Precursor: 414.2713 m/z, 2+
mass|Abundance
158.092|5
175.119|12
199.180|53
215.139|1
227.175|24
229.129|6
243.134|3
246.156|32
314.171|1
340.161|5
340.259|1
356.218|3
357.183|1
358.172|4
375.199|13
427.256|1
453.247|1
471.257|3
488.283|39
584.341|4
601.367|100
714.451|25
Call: LLLIEAR (weak); else LLLLEAR (weak)
The I/L forms fit the peaks equally well.
Neutral mass: 826.528 Da
Identified fragments for the leading candidate: 158.092 y1-NH3, 175.119 y1, 199.180 a2, 215.139 internal IE-CO, 227.175 b2, 229.129 y2-NH3, 243.134 internal IE, 246.156 y2, 314.171 internal IEA, 340.259 b3, 356.218 internal LIE, 358.172 y3-NH3, 375.199 y3, 427.256 internal LIEA, 471.257 y4-NH3, 488.283 y4, 584.341 y5-NH3, 601.367 y5, 714.451 y6

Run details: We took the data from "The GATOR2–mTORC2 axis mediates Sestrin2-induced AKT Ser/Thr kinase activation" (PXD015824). Sample species: Homo sapiens. The sample: strain: HepG2; material: cell lysate; extract: anti-Flag pull-down; time: 24 h after adenovirus. The peptides come from proteins digested with trypsin. Note that the data were acquired on Orbitrap Fusion with HCD fragmentation.